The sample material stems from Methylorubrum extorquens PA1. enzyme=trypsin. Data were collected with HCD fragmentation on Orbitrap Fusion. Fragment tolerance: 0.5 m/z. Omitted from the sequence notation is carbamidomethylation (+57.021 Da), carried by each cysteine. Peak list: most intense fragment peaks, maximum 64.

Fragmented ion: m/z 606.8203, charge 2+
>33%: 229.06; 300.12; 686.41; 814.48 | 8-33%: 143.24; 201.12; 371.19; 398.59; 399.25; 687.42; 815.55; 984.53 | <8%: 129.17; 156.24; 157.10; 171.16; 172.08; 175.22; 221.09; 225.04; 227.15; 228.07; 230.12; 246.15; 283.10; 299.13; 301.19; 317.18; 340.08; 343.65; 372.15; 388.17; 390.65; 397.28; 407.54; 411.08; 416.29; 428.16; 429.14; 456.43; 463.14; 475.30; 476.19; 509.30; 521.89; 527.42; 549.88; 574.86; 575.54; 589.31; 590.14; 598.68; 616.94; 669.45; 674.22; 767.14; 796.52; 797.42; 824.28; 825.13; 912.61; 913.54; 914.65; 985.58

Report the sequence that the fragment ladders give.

For precursor m/z 606.8203 and charge 2+: neutral mass 1211.626 Da.

From the C-terminus, the y series, with water plus one proton (19.018) as its origin:
y1 175.22: +156.20 = R
y2 246.15: +70.93 = A
y3 317.18: +71.03 = A
y4 388.17: +70.99 = A
y5 475.30: +87.13 = S
y6 589.31: +114.01 = N
y7 686.41: +97.10 = P
y8 814.48: +128.07 = K/Q
y9 913.54: +99.06 = V
y10 984.53: +70.99 = A
MH+ minus the last y ion: 228.10 = tentatively D + L/I, or E + V, or M + P, or N + N, order unknown

b ions, from the N-terminus, starting at a proton (1.007):
b2 229.06: +228.05 = tentatively D + L/I, or E + V, or M + P, or N + N, order unknown
b3 300.12: +71.06 = A
b4 399.25: +99.13 = V
b5 527.42: +128.17 = K/Q

Putting the steps together: [228.05 Da]AV(K/Q)PNSAAAR. This is not a full sequence.

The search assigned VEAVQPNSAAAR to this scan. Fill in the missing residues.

VE weighs 228.111, for the gap of 228.05.
Its calculated mass is 1211.626 Da, and the precursor gives 1211.626.

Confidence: 99%
What each peak is:
y1-18: 157.10
y1: 175.22
a2: 201.12
b2: 229.06
y2: 246.15
b3: 300.12
y3: 317.18
y4-17 or a4: 371.19
y4: 388.17
b4: 399.25
y5: 475.30
b5-18: 509.30
b5: 527.42
y6: 589.31
y7-17: 669.45
y7: 686.41
y7 isotope: 687.42
y8-18: 796.52
y8: 814.48
y8 isotope: 815.55
y9: 913.54
y9 isotope: 914.65
y10: 984.53
y10 isotope: 985.58